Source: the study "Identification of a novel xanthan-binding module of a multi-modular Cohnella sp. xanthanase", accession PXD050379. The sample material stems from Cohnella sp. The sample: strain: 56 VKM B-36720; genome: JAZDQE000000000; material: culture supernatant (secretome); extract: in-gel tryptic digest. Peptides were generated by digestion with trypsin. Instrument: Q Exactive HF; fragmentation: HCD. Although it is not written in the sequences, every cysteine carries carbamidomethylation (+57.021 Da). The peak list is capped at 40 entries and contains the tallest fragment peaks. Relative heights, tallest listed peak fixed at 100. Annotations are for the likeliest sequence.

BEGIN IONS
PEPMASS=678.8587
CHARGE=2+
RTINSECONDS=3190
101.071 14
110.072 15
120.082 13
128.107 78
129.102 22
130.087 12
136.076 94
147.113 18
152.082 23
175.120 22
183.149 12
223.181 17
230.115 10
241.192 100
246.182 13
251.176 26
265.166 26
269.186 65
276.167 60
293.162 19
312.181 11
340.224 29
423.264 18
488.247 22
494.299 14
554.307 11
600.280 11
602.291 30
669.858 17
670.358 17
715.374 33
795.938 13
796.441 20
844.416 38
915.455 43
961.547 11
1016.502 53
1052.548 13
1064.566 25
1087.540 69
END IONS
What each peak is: none made
Sequence: no reliable match